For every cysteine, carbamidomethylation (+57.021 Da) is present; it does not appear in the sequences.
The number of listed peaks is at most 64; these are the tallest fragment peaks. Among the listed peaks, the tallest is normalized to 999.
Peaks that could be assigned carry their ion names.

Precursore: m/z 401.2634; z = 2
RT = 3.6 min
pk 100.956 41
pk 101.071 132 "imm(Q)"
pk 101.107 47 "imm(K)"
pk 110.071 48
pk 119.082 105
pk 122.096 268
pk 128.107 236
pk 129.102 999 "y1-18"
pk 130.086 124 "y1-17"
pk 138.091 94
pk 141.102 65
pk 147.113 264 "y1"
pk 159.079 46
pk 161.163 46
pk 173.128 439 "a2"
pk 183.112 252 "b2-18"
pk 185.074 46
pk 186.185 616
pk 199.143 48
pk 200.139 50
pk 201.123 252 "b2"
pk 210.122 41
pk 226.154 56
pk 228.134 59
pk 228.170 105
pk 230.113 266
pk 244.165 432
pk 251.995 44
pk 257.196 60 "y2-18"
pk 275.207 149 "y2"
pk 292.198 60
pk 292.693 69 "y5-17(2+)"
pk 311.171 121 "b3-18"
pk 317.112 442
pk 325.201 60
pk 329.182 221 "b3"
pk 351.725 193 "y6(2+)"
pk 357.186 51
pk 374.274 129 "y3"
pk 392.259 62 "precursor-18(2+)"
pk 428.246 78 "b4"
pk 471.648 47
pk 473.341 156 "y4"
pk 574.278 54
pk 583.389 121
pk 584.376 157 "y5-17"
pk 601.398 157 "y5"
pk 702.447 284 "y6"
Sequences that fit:
- VTQVVKK - firm
Formula: C36H68N10O10; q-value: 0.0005; Protein match: ATP synthase subunit d, mitochondrial (DASC09_022570, A0AAV5QJF3)

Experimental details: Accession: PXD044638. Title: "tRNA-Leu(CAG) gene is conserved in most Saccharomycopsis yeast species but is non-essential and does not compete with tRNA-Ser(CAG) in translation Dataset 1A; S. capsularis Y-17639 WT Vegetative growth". Organism: Saccharomycopsis capsularis. The sample: strain: NRRL Y-17639; genotype: wild type; material: cells; medium: YPD agar; time: vegetative growth, 3 days. The peptides result from digestion with trypsin. Instrument: Q Exactive, HCD.